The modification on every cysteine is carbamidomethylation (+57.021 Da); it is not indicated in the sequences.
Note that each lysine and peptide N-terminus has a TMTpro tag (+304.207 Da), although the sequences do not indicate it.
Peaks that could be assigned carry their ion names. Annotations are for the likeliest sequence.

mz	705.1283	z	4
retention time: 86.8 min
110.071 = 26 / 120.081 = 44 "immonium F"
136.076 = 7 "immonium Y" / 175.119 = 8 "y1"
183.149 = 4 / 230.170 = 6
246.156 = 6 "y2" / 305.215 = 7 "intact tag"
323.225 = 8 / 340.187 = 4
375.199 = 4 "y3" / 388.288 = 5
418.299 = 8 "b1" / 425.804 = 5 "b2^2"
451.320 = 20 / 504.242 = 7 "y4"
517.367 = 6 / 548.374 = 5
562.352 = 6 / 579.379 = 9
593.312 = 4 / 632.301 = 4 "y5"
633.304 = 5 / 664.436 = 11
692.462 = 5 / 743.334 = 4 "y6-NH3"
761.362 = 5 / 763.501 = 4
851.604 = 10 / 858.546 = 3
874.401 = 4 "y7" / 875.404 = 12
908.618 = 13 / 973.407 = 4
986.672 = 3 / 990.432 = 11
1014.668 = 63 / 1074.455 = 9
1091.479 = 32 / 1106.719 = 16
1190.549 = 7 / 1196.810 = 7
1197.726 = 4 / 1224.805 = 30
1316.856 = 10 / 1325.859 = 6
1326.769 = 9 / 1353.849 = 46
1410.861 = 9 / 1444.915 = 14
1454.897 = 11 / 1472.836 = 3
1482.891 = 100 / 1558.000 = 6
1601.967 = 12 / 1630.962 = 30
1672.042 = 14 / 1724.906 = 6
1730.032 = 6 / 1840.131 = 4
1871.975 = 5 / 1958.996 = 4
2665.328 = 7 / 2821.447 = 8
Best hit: LKYPLEEFVTDNQQEEAR
Est. probability: 0.90
PTMs: only the fixed ones
Calculated mass: 2816.4842 Da
Mass error: -0.0 ppm
Matched intensity: 14%
Protein: 4-aminobutyrate aminotransferase, mitochondrial (Abat, P50554)
Protein positions: 251-268
Observed mass: 2816.484 Da
Residues the ladder does not order: Y3-D11, N12-Q13

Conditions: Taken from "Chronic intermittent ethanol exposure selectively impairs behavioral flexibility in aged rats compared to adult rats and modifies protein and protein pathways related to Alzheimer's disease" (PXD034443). Sample source (organism): Rattus norvegicus. Protease: trypsin. The mass spectrometer used for acquisition was Q Exactive HF.